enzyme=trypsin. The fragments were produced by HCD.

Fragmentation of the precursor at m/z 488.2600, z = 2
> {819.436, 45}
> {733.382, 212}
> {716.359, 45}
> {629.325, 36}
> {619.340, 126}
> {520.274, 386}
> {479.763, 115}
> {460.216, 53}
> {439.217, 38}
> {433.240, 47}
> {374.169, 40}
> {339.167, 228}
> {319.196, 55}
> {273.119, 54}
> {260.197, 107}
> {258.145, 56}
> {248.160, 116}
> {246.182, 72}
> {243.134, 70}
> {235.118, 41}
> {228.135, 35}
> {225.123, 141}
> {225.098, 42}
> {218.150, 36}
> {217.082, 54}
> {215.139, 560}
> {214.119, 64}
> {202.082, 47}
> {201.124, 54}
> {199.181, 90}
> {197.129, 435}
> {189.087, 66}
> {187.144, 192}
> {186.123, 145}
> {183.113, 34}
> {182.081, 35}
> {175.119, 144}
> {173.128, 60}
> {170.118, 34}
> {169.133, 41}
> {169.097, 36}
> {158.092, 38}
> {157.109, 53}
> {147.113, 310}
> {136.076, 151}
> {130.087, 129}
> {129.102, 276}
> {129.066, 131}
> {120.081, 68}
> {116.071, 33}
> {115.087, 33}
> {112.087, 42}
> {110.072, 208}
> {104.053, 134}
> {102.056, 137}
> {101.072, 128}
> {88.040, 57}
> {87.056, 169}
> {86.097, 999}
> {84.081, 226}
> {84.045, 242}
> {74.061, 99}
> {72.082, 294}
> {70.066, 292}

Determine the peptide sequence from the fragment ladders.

Charge 2+ and m/z 488.2600 put the neutral mass of the precursor at 974.505 Da.

Beginning at water plus a proton (19.018), read the y ions from the C-terminus:
y1 147.113: +128.095 = K
y2 248.160: +101.047 = T
y3 319.196: +71.036 = A
y4 433.240: +114.044 = N
y5 520.274: +87.034 = S
y6 619.340: +99.066 = V
y7 733.382: +114.042 = N
Spacing between the final y ion and MH+: 242.13 = a gap that may be E + L/I, or K + N (this step gives no order)

Together the steps give (242.13 Da)NVSNATK, with each open stretch written as its mass.

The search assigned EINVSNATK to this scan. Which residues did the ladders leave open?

Gap 242.13 -> EI (242.127)
Peptide mass: 974.503 Da (calculated).

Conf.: 0.99
Assigned peaks:
- L/I immonium, 86.097
- a2, 215.139
- y5, 520.274
- y1, 147.113
- V immonium, 72.082
- y1-H2O, 129.102
- E-H2O immonium, 84.045
- b3-H2O, 339.167
- K-NH3 immonium, 84.081
- y7, 733.382
- N immonium, 87.056
- int NV-CO, 186.123
- b2-H2O, 225.123
- a1, 102.056
- y1-NH3, 130.087
- y6, 619.340
- y2, 248.160
- T immonium, 74.061
- b2, 243.134
- int NV, 214.119
- y3, 319.196
- int SNA, 273.119
- y4, 433.240
- int SN, 202.082
- y7-NH3, 716.359
- int SNAT, 374.169
- b4-NH3, 439.217
- int IN, 228.135